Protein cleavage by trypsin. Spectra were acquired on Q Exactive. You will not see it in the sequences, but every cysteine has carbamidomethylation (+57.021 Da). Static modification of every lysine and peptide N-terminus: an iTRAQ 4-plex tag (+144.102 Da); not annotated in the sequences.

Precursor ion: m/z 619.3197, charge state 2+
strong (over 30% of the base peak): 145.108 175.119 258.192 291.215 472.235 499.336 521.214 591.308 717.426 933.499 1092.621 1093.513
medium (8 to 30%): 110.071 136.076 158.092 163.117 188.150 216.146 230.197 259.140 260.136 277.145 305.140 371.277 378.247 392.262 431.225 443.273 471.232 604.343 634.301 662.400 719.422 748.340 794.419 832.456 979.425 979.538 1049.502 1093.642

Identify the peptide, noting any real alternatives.
CTDINTLTR [near certain, 99%]

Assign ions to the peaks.
145.108: whole tag | 158.092: y1-NH3 | 175.119: y1 | 259.140: y2-NH3 | 277.145: a1 | 305.140: b1 | 521.214: b3 | 604.343: y5 | 634.301: b4 | 717.426: y6 | 748.340: b5 | 832.456: y7 | 933.499: y8

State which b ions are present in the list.
b1, b3, b4 and b5.

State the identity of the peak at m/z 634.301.
m/z 634.301 is due to b4, that is, the first 4 residues (CTDI), charge 1+.